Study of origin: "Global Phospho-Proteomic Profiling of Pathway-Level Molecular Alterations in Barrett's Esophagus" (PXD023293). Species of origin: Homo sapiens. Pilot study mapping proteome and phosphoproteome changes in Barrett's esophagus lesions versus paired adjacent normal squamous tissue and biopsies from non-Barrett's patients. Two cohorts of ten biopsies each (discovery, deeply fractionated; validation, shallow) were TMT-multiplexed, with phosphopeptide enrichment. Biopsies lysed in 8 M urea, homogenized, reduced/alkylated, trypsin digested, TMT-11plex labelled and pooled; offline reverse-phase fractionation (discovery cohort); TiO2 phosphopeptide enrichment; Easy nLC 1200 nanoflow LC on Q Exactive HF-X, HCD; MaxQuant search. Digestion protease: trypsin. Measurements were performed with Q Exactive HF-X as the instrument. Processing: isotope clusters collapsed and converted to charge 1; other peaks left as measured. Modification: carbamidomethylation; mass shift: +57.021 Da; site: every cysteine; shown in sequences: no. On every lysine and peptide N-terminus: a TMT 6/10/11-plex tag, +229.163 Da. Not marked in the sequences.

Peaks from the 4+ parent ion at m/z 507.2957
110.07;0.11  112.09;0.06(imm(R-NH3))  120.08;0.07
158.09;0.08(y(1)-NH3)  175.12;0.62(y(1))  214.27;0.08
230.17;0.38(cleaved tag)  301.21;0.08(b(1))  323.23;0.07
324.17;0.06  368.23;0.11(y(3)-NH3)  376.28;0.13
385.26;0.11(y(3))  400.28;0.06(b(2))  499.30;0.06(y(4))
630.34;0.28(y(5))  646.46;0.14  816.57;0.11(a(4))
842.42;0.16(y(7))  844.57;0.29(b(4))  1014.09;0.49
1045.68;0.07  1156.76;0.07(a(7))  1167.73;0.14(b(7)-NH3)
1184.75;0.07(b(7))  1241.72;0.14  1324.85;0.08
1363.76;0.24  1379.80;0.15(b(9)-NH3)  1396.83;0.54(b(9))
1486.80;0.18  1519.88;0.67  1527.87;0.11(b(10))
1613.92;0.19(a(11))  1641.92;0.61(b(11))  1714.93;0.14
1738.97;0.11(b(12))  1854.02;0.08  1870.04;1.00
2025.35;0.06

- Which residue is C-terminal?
  Arginine [R].

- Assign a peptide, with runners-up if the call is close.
  AVSKPSRPDMNPIR (prob. 0.99)

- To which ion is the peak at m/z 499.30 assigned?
  The annotation at m/z 499.30 is y(4), which stands for the last 4 residues (NPIR), charge 1+.

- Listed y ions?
  y1, y3, y4, y5 and y7.

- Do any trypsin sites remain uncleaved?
  None present.